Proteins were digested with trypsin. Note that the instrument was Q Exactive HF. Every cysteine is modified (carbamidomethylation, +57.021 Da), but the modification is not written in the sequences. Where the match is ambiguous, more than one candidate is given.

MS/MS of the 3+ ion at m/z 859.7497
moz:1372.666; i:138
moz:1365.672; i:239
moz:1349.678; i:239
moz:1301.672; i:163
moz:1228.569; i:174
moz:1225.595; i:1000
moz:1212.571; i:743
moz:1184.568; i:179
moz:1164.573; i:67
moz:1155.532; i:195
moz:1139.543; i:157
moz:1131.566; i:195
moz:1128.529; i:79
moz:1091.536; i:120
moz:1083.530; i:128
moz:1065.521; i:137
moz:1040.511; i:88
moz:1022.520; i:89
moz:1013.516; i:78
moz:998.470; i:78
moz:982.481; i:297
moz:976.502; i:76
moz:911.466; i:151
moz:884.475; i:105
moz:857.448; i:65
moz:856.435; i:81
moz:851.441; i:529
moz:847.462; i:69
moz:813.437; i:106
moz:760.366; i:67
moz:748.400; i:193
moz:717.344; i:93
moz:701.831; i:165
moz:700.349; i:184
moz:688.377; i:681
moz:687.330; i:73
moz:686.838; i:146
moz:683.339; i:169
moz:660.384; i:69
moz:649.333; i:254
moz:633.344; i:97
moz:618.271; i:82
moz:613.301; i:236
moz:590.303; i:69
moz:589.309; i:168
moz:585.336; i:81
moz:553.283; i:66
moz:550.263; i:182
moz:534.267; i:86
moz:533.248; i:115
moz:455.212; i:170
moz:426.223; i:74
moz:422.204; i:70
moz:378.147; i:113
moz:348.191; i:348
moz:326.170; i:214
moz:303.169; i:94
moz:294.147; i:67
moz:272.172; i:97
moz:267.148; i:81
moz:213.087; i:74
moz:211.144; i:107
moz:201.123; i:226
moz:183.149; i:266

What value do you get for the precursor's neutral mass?
2576.227 Da, which is the difference m/z − 1.00728 multiplied by 3.

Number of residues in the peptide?
Number of residues: 21.

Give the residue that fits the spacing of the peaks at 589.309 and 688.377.
The observed gap, 99.068, agrees with the residue mass of valine (V), 99.068.

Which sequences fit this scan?
1. RGFEVVYMTEPIDEYVVQQM(ox)K (prob. 0.99)

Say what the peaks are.
y2 294.147; y3 422.204; y4 550.263; y5 649.333; y6 748.400; y7 911.466; y8 1040.511; y9 1155.532; y11 1365.672; y11(2+) 683.339; b5 589.309; b6 688.377; b7 851.441; b7(2+) 426.223; b8 982.481; b9 1083.530; b10 1212.571; y5-CH4SO 585.336; y7-CH4SO 847.462; y8-CH4SO 976.502; y9-CH4SO 1091.536; y11-CH4SO 1301.672; b9-H2O 1065.521; b13-H2O(2+) 760.366; a6 660.384; a10 1184.568; internal PI-CO 183.149; internal PI 211.144; internal PID 326.170; internal EPID 455.212; internal PIDEYV 717.344

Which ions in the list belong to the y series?
y2, y3, y4, y5, y6, y7, y8, y9 and y11.

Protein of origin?
Heat shock protein 83 (A0A7M7GKI1), residues 506 to 526.

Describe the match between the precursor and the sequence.
Against the calculated m/z of 859.7503, the error is -0.7 ppm.

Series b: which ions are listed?
b5, b6, b7, b8, b9 and b10.